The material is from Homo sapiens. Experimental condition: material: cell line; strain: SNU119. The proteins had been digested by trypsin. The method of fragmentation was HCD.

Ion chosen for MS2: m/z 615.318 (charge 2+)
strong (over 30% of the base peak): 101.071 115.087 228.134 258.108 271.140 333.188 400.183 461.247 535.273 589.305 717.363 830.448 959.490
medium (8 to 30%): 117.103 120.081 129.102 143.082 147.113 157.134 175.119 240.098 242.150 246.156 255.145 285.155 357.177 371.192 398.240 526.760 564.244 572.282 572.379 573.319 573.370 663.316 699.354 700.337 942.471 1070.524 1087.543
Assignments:
- 175.119: y1
- 246.156: y2
- 333.188: y3
- 461.247: y4
- 589.305: y5
- 717.363: y6
- 830.448: y7
- 959.490: y8
- 1087.543: y9
- 143.082: b1
- 271.140: b2
- 400.183: b3
- 572.282: y5-NH3
- 699.354: y6-H2O
- 700.337: y6-NH3
- 942.471: y8-NH3
- 1070.524: y9-NH3
- 535.273: y9-H2O(2+)
- 115.087: a1
- 240.098: int(QE-H2O)
- 242.150: int(LQ)
- 258.108: int(QE)
- 371.192: int(QEL)
- 101.071: imm(Q)
Top candidate: [Carbamyl]-VQELQQQSAR, confident, 99%
Calculated monoisotopic mass: 1228.6160 Da
Intensity explained: 78%
Backbone bonds with an ion: 9 of 9
Neutral mass: 1228.621 Da
Order not shown by the fragments: none